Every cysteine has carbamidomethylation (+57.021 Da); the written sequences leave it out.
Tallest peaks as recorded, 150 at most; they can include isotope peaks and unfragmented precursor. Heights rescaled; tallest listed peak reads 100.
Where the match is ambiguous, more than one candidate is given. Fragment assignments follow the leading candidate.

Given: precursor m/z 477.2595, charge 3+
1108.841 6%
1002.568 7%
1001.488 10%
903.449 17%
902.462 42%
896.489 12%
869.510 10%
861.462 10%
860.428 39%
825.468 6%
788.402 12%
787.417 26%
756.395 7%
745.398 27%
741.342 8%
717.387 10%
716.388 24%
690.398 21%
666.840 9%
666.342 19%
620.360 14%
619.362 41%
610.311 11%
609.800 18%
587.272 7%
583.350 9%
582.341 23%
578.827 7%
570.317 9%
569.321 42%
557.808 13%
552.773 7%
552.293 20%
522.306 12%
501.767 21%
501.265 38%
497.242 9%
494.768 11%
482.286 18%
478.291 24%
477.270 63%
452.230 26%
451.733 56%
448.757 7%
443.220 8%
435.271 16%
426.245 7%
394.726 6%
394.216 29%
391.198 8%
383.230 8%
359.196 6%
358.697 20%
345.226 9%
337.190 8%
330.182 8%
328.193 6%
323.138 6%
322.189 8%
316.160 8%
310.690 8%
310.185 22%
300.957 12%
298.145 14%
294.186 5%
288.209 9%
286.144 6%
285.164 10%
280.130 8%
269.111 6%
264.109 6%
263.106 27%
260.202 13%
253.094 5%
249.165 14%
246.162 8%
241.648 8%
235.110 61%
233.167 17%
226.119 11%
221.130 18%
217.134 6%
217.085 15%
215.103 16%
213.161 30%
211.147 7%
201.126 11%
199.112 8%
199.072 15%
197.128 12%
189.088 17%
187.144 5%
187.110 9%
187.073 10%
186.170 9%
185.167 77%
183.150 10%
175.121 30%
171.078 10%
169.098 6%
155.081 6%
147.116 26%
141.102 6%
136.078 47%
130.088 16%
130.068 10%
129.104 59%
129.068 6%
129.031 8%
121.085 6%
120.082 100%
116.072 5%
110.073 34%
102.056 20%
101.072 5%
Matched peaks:
m/z 175.121: y1 +R
m/z 246.162: y2 +A
m/z 345.226: y3 +V
m/z 482.286: y4 +H
m/z 241.648: y4^2
m/z 569.321: y5 +S
m/z 285.164: y5^2
m/z 716.388: y6 +F
m/z 358.697: y6^2
m/z 787.417: y7 +A
m/z 394.216: y7^2
m/z 902.462: y8 +D
m/z 451.733: y8^2
m/z 501.265: y9^2 +V
m/z 557.808: y10^2 +L
m/z 217.085: b2 +ES
m/z 328.193: y3-17
m/z 552.293: y5-17
m/z 443.220: y8-17^2
m/z 199.072: b2-18
m/z 298.145: b3-18
m/z 102.056: a1
m/z 189.088: a2
m/z 286.144: internal-VDA
m/z 110.073: Imm-H
m/z 120.082: Imm-F
m/z 121.085: Imm-F+i
m/z 359.196: y6^2+i
m/z 452.230: y8^2+i
m/z 501.767: y9^2+i
m/z 717.387: y6+i
Best match: ESVLVDAFSHVAR 99%
PTMs: none
Formula: C63H100N18O20
Calculated mass: 1428.7361 Da
Precursor mass error: +14.3 ppm
Share of listed intensity explained: 36%
Bond coverage: 11 of 12
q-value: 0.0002
Organism: Homo sapiens
Termini: one end was not made by the enzyme
Order taken from the database: E1-S2

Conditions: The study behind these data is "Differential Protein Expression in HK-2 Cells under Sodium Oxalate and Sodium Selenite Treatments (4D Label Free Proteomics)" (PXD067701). Taxon: Homo sapiens. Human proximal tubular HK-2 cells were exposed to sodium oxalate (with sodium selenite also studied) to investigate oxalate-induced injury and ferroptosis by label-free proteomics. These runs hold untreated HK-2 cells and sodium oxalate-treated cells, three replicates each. For digestion, trypsin was used. Fragmentation by HCD; spectra measured on Q Exactive.